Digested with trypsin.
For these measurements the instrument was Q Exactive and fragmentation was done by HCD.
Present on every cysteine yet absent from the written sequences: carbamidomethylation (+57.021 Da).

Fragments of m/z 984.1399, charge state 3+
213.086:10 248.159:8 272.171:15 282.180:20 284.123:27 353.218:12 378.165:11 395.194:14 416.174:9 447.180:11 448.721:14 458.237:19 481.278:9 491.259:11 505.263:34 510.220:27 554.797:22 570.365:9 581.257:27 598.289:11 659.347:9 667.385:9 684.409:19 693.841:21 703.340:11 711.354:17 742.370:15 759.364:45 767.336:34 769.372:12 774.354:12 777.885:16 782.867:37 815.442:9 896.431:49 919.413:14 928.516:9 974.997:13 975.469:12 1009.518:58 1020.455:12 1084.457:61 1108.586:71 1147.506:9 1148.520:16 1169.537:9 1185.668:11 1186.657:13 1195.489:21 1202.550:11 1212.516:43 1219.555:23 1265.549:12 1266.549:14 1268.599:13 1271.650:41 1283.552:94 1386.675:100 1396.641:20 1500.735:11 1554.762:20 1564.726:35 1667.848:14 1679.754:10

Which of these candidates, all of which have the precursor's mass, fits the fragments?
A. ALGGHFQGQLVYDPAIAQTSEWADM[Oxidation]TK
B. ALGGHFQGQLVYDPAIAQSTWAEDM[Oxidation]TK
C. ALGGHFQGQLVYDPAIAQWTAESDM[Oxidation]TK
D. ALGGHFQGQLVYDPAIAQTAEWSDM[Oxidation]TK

A - ALGGHFQGQLVYDPAIAQTSEWADM[Oxidation]TK. The matched b and y ions number 26 for A, 24 for B, 24 for C and 24 for D.

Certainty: high
Assigned peaks: 213.09 internal DP, 248.16 y2, 282.18 internal PAI, 284.12 internal DPA, 353.22 internal PAIA, 378.17 y3-NH3, 395.19 y3, 448.72 b9^2+, 481.28 internal PAIAQ, 505.26 b10^2+, 510.22 y4, 554.80 b11^2+, 581.26 y5, 693.84 b13^2+, 703.34 y6-CH4SO, 711.35 b7, 742.37 b14^2+, 767.34 y6, 769.37 b15-NH3^2+, 774.35 y14-NH3^2+, 777.89 b15^2+, 782.87 y14^2+, 896.43 b9, 919.41 y8-CH4SO, 1009.52 b10, 1020.46 y9-CH4SO, 1084.46 y9, 1108.59 b11, 1148.52 y10-CH4SO, 1195.49 y10-NH3, 1212.52 y10, 1219.56 y11-CH4SO, 1265.55 y11-H2O, 1266.55 y11-H2O 13C, 1271.65 b12, 1283.55 y11, 1386.68 b13, 1396.64 y12, 1500.74 y14-CH4SO, 1554.76 b15, 1564.73 y14, 1667.85 b16, 1679.75 y15